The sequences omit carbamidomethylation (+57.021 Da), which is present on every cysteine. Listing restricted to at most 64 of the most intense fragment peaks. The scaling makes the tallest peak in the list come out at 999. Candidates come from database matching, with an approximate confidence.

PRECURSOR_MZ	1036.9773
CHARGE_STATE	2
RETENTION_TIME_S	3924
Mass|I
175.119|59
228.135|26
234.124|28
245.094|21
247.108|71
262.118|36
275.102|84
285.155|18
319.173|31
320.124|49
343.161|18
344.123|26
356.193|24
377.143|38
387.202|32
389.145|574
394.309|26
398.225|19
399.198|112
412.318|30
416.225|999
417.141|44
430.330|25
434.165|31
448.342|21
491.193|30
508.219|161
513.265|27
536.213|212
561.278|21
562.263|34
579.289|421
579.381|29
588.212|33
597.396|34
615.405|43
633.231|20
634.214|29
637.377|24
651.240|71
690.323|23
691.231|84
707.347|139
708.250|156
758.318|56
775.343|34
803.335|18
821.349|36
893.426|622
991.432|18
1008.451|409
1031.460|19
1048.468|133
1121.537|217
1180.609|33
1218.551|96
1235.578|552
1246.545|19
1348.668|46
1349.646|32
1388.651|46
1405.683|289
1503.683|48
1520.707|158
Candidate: QYNFDGLNLDWQYPGSR (99%)
Formula: C94H129N25O29
Calculated monoisotopic mass: 2071.9388 Da
Cleavages seen: 12 of 16
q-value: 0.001
Observed mass: 2071.940 Da
Order taken from the database: Q1-F4, G15-S16
Fragment assignments:
175.119 → y1
228.135 → int LN
234.124 → int NF-28
262.118 → int NF
275.102 → b2-17
285.155 → int GLN
319.173 → y3
320.124 → int FDG
343.161 → int NLD
377.143 → int NFD
389.145 → b3-17
399.198 → y4-17
416.225 → y4
434.165 → int NFDG
536.213 → b4-17
561.278 → y9^2
562.263 → y5-17
579.289 → y5
651.240 → b5-17
690.323 → y6-17
707.347 → y6
821.349 → b7-17
893.426 → y7
991.432 → y8-17
1008.451 → y8
1048.468 → b9-17
1121.537 → y9
1218.551 → y10-17
1235.578 → y10
1348.668 → y11
1388.651 → y12-17
1405.683 → y12
1503.683 → y13-17
1520.707 → y13

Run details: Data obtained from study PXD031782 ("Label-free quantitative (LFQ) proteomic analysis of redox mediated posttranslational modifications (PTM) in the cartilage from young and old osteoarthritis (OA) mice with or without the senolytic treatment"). Taxonomy: Mus musculus. Experimental condition: strain: C57BL/6; material: knee joint cartilage; health: osteoarthritis (anterior cruciate ligament transection). Protein digestion was performed with trypsin. Instrument = Q Exactive HF.